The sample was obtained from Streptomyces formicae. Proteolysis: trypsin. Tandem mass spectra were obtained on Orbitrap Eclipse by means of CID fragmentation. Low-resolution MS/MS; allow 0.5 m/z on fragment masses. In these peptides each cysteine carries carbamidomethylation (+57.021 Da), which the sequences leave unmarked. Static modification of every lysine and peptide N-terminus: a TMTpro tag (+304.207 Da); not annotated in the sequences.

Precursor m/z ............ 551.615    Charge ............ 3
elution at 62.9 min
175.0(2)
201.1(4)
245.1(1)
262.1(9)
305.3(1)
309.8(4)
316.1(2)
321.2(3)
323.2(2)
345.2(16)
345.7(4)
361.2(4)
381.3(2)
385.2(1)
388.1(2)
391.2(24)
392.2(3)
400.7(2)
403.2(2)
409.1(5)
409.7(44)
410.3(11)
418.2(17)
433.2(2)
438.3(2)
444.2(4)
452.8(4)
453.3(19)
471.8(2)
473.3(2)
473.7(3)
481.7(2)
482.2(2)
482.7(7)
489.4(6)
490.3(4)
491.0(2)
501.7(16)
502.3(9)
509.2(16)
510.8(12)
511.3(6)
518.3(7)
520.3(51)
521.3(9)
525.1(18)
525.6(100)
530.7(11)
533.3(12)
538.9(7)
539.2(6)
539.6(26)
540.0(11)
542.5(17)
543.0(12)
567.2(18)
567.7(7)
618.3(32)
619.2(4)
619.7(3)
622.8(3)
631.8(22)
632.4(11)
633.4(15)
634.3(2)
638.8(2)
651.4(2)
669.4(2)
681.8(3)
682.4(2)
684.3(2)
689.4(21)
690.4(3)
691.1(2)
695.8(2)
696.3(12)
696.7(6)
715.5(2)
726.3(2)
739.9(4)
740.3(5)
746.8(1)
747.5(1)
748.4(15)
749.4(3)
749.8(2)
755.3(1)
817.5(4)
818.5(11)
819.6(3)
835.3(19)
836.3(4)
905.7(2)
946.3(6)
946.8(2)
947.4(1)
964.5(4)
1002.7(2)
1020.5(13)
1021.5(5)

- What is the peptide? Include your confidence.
    IAEAESDLEESR (high, 99%)

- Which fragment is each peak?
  {"y4": 520.3, "b3 or y11 2+": 618.3, "y3": 391.2, "b9 2+": 631.8, "b4": 689.4, "y7": 835.3, "b6 2+": 453.3, "b8 2+": 567.2, "y7 2+ or b1": 418.2, "b4 2+": 345.2, "b7-H2O 2+": 501.7, "y5": 633.4, "y6": 748.4, "b7": 1020.5, "b10 2+": 696.3, "b7 2+": 510.8, "b5": 818.5, "y4 13C": 521.3, "y2": 262.1, "y9 2+": 518.3, "b2": 489.4, "b7 13C": 1021.5, "y7 13C": 836.3, "b11 2+": 739.9, "y8": 964.5, "y3 13C": 392.2, "y6 13C": 749.4, "b4 13C": 690.4, "b5 13C": 819.6, "y5 13C": 634.3}